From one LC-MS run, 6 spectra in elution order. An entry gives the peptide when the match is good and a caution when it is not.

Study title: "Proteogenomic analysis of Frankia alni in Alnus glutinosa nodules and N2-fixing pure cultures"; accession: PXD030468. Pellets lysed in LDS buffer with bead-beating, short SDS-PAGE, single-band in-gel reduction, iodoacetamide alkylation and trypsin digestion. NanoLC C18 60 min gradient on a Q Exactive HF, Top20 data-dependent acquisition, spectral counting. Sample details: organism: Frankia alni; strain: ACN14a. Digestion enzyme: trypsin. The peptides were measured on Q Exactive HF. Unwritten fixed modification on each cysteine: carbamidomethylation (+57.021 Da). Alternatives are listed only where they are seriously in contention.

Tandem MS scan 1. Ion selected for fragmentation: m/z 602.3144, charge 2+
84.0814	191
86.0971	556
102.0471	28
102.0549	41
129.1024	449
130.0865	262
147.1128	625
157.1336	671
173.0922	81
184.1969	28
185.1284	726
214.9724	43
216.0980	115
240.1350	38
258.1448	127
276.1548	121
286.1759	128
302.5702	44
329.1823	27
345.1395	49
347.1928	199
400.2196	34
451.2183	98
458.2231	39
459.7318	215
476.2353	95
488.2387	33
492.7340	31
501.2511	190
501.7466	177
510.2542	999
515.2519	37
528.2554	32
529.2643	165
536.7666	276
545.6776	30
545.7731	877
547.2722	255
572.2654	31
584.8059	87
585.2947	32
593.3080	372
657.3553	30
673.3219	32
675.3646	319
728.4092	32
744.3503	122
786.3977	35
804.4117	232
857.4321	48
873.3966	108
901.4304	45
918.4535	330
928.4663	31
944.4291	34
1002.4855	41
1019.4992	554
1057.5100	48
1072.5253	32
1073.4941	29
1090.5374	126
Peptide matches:
  LATNEKAEAEK (0.75)
Observed mass: 1202.614 Da
Ions assigned: 84.0814 Imm-K-NH3; 86.0971 Imm-L/I; 102.0549 Imm-E; 129.1024 y1-H2O; 130.0865 y1-NH3; 147.1128 y1; 157.1336 a2; 173.0922 internal AT; 185.1284 b2; 216.0980 internal TN; 258.1448 y2-H2O; 276.1548 y2; 286.1759 b3; 329.1823 b6++; 345.1395 internal TNE; 347.1928 y3; 400.2196 b4; 451.2183 y8-NH3++; 458.2231 y4-H2O; 459.7318 y8++; 476.2353 y4; 501.2511 y9-H2O++; 510.2542 y9++; 529.2643 b5; 536.7666 y10-H2O++; 545.7731 y10++; 547.2722 y5; 593.3080 precursor-H2O++; 657.3553 b6; 675.3646 y6; 786.3977 y7-H2O; 804.4117 y7; 857.4321 b8; 901.4304 y8-NH3; 918.4535 y8; 928.4663 b9; 1019.4992 y9; 1057.5100 b10; 1072.5253 y10-H2O; 1090.5374 y10

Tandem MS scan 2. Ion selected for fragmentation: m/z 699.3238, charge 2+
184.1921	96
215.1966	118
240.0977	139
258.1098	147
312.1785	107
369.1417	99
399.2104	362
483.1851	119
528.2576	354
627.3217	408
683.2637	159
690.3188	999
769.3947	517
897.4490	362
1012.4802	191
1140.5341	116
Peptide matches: no peptide assigned
Observed mass: 1396.633 Da

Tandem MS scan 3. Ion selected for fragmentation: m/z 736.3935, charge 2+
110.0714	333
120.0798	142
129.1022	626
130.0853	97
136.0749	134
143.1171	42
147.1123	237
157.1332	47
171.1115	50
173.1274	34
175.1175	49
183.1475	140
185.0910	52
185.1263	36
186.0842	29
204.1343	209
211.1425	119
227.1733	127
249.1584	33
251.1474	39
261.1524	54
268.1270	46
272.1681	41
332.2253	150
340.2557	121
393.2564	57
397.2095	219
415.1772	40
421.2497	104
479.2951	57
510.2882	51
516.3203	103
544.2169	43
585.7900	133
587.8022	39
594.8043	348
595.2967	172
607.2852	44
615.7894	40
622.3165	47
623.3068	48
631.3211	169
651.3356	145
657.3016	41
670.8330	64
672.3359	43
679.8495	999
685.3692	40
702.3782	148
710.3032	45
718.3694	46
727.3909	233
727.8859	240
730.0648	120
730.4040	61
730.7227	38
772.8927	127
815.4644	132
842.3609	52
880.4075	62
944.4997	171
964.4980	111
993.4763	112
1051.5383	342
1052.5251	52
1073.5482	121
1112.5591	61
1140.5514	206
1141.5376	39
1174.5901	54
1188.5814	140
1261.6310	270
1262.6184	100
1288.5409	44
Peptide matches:
  IPSTEEIADRVNK (0.90)
Observed mass: 1470.772 Da
Ions assigned: 129.1022 y1-H2O; 130.0853 y1-NH3; 147.1123 y1; 183.1475 a2; 211.1425 b2; 261.1524 y2; 415.1772 internal PSTE; 516.3203 y4; 544.2169 internal PSTEE; 587.8022 y10++; 622.3165 y11-H2O++; 631.3211 y11++; 657.3016 b6; 670.8330 y12-H2O++; 679.8495 y12++; 685.3692 y6-NH3; 702.3782 y6; 727.3909 precursor-H2O++; 727.8859 precursor-NH3++; 815.4644 y7; 944.4997 y8; 1073.5482 y9; 1112.5591 b10; 1174.5901 y10; 1261.6310 y11

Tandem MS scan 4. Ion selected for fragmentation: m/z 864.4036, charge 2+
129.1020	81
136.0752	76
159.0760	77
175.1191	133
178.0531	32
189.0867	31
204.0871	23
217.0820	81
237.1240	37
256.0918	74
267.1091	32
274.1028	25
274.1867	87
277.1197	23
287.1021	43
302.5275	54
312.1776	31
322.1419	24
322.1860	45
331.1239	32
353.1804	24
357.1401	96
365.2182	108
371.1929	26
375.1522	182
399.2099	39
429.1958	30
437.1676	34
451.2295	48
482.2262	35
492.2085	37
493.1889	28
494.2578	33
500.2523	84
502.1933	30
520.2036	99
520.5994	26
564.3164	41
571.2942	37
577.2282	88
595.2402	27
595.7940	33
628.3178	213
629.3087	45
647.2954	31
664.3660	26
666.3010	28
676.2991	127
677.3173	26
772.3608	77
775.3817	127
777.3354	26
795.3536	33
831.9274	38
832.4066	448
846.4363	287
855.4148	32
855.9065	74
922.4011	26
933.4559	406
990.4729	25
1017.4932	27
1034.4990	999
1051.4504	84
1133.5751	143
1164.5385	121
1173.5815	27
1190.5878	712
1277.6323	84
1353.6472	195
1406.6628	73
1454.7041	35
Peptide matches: unidentified
Observed mass: 1726.793 Da

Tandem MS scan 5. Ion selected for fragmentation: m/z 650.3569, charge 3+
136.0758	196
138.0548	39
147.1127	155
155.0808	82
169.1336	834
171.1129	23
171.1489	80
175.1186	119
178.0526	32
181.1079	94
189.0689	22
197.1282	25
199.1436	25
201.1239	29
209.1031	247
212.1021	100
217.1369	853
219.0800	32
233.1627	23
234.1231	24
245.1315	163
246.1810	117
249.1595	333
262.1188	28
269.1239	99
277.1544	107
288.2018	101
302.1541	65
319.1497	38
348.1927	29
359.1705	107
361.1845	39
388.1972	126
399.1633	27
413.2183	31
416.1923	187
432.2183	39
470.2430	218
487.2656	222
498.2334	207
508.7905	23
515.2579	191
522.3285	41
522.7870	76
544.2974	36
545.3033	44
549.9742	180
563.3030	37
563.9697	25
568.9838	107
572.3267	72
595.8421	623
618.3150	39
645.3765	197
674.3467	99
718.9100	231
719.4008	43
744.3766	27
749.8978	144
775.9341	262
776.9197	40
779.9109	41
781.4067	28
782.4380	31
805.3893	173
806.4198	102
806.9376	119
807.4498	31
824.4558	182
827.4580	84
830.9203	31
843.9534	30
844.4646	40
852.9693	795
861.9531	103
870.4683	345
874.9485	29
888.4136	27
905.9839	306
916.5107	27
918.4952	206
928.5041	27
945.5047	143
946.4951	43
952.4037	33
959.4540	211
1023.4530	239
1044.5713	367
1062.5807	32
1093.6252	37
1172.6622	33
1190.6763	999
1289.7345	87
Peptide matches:
  IMGPNFVPGEKKD(+14.02)LYVK (0.45)
  IMGPNFVPGE(+14.02)KKDLYVK (0.20)
  IMGPNFVPGEKK(+14.02)DLYVK (0.10)
  IMGPNFVPGEK(+14.02)KDLYVK (0.10)
The peaks do not settle the modification site.
Observed mass: 1948.049 Da
Ions assigned under the best match: 136.0758 Imm-Y; 147.1127 y1; 155.0808 internal GP; 169.1336 internal VP-CO; 189.0689 internal MG; 197.1282 internal VP; 212.1021 internal PN; 217.1369 a2; 234.1231 internal NF-CO; 245.1315 b2; 246.1810 y2; 249.1595 internal LY-CO; 262.1188 internal NF; 269.1239 internal GPN; 277.1544 internal LY; 302.1541 b3; 359.1705 internal PNF; 361.1845 internal NFV; 416.1923 internal GPNF; 522.3285 y4; 549.9742 y14+++; 568.9838 y15+++; 595.8421 y10++; 645.3765 y11++; 718.9100 y12++; 775.9341 y13++; 824.4558 y14++; 852.9693 y15++; 918.4952 y16++; 1093.6252 y9; 1172.6622 y10-H2O; 1190.6763 y10; 1289.7345 y11

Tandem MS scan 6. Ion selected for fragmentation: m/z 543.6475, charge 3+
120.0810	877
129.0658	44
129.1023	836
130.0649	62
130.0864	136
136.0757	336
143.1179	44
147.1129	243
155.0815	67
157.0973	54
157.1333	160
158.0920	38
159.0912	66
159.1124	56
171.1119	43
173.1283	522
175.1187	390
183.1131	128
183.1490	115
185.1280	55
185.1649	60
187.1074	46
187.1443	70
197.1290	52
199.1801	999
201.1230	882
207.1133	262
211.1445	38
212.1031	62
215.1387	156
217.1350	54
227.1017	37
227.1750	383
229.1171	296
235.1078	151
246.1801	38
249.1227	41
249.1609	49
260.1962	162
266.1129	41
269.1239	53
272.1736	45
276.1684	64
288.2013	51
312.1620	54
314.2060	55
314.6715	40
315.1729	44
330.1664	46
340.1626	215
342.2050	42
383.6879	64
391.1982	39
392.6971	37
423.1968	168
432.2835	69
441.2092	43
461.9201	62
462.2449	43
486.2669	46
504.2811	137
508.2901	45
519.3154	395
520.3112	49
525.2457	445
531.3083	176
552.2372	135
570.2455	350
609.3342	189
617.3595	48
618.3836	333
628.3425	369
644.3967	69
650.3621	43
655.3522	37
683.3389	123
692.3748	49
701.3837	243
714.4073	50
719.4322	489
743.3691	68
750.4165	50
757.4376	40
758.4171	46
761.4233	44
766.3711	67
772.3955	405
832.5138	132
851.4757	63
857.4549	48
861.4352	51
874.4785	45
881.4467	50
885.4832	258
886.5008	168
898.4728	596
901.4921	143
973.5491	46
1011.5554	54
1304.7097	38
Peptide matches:
  LLPGGGATELTVSATLK picked at isotope +1 (0.99)
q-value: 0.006
Observed mass: 1627.921 Da (M+1 peak)
Ions assigned: 129.1023 y1-H2O; 130.0864 y1-NH3; 147.1129 y1; 199.1801 a2; 212.1031 internal PGG; 227.1750 b2; 260.1962 y2; 269.1239 internal PGGG; 314.2060 internal LTV; 340.1626 internal PGGGA; 432.2835 y4; 441.2092 internal PGGGAT; 519.3154 y5; 618.3836 y6; 692.3748 y15-H2O++; 701.3837 y15++; 719.4322 y7; 832.5138 y8; 1304.7097 y14